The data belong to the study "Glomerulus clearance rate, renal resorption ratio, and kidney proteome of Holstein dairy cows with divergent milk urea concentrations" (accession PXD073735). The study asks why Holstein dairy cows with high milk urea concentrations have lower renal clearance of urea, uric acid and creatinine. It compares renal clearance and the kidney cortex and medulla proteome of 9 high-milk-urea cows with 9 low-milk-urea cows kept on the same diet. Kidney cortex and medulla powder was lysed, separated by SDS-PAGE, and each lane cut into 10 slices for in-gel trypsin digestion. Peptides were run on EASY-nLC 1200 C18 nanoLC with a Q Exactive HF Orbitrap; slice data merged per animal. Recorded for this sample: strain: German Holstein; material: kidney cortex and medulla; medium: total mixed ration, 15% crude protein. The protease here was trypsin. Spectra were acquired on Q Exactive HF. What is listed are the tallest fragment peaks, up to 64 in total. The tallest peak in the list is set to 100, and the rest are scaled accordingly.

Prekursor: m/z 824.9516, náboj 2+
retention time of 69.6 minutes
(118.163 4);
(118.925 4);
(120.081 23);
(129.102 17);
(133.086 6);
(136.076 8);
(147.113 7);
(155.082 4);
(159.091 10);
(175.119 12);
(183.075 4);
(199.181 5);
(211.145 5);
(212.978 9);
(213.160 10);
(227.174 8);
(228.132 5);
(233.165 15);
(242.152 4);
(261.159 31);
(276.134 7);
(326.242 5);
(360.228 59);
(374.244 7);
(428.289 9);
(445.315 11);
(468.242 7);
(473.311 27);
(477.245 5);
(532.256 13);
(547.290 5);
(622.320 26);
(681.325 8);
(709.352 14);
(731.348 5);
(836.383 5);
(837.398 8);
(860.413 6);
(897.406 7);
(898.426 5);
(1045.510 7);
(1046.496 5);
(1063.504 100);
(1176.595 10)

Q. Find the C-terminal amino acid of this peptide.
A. That is lysine (K).

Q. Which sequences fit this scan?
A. LFVLLPEQSPGSFSK
Posterior probability: 0.99

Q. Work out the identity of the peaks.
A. y1 at 147.11, y4 at 468.24, y6 at 622.32, y7 at 709.35, y10 at 1063.50, y10²⁺ at 532.26, y11 at 1176.60, b2 at 261.16, b3 at 360.23, b4 at 473.31, y1-H2O at 129.10, a2 at 233.17, a4 at 445.32, int PG at 155.08, int LL-CO at 199.18, int LP at 211.15, int VL at 213.16, int LL at 227.17, int VLL at 326.24, imm(F) at 120.08

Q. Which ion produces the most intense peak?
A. m/z 1063.504 is labelled y10, which refers to the last 10 residues (PEQSPGSFSK), charge 1+.

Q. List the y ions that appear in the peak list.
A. y1, y4, y6, y7, y10 and y11.